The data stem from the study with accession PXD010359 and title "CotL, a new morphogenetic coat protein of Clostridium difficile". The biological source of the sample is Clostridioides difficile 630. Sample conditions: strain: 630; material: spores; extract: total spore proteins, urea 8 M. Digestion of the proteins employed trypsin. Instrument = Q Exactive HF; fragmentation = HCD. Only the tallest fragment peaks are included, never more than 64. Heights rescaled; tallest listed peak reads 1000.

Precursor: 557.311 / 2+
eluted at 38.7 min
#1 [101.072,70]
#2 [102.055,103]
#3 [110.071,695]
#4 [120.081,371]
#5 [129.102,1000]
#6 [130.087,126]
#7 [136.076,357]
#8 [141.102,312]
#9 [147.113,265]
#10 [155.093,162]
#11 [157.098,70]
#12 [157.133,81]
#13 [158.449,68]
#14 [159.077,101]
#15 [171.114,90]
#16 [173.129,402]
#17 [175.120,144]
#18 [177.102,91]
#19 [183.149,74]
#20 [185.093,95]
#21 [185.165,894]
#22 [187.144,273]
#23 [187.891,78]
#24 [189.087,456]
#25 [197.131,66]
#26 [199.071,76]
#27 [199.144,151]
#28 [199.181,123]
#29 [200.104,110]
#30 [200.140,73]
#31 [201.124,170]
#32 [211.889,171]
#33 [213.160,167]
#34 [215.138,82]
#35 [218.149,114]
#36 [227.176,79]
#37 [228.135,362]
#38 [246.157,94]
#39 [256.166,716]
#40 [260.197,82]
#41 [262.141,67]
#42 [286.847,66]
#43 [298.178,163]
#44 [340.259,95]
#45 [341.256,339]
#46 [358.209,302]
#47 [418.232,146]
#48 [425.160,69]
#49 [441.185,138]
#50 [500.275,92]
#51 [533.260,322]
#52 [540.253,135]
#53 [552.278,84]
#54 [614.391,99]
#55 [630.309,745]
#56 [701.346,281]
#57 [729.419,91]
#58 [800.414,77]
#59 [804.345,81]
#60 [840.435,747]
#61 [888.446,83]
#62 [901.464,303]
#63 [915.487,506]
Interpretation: IVTVAPDGVDK (very strong, 99%)
Modifications: none
Calculated monoisotopic mass: 1112.6077 Da
Matched intensity: 31%
Backbone bonds with an ion: 8 of 10
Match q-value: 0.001
Species: Clostridioides difficile
Neutral mass: 1112.607 Da
Ions assigned: {"147.113": "y1+", "262.141": "y2+", "418.232": "y4+", "533.260": "y5+", "630.309": "y6+", "701.346": "y7+", "800.414": "y8+", "901.464": "y9+", "213.160": "b2+", "129.102": "y1-H2O+", "130.087": "y1-NH3+", "185.165": "a2+"}